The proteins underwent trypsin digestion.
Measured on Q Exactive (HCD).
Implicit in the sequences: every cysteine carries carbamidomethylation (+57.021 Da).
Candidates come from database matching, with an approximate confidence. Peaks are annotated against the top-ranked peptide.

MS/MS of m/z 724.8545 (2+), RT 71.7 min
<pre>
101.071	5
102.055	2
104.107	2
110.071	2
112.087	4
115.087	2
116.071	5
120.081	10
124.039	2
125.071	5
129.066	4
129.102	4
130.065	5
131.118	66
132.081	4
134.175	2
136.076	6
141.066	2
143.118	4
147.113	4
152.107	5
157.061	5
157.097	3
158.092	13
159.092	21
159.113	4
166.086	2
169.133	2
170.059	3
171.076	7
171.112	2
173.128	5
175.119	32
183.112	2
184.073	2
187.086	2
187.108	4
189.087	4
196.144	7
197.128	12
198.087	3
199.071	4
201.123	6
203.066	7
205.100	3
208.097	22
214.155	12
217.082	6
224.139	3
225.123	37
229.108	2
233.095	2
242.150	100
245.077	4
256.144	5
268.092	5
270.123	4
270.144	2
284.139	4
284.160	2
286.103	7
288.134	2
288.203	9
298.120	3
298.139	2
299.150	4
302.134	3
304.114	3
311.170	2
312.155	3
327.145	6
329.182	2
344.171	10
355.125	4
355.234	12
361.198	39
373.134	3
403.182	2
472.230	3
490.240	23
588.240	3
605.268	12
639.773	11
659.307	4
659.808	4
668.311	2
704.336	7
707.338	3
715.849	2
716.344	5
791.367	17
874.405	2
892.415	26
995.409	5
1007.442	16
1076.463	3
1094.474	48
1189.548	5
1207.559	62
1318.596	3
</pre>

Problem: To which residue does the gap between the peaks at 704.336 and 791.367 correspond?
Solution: Gap of 87.031 observed, consistent with residue mass 87.032 for serine (S).

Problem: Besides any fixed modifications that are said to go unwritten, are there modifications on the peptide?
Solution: No, nothing to report.

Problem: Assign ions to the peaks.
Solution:
101.071: immonium Q
102.055: immonium E
112.087: immonium R-NH3
158.092: y1-NH3
159.092: immonium W
159.113: SV-CO internal
171.076: TS-H2O internal
173.128: LS-CO internal
175.119: y1
183.112: LS-H2O internal
187.108: SV internal
189.087: TS internal
199.071: DT-H2O internal
201.123: LS internal
203.066: SD internal
214.155: a2
217.082: DT internal
224.139: b2-H2O
225.123: b2-NH3
242.150: b2
245.077: DE internal
286.103: SDT-H2O internal
302.134: SVD internal
304.114: SDT internal
311.170: QLS-H2O internal
329.182: QLS internal
344.171: y2-NH3
355.234: b3
361.198: y2
403.182: DTSV internal
472.230: y3-H2O
490.240: y3
588.240: y4-NH3
605.268: y4
659.307: y11-H2O²⁺
659.808: y11-H2O²⁺ 13C
668.311: y11²⁺
704.336: y5
715.849: prec-H2O²⁺
716.344: prec-NH3²⁺
791.367: y6
874.405: y7-H2O
892.415: y7
1007.442: y8
1076.463: y9-H2O
1094.474: y9
1189.548: y10-H2O
1207.559: y10
1318.596: y11-NH3

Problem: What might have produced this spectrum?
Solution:
1) LQLSDTSVDEWR, very strong

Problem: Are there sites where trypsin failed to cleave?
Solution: None.

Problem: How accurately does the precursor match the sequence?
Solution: We calculate m/z 724.8544, so the error is +0.1 ppm.

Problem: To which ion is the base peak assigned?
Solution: At m/z 242.150 the ion is b2, which denotes the first 2 residues (LQ), charge 1+.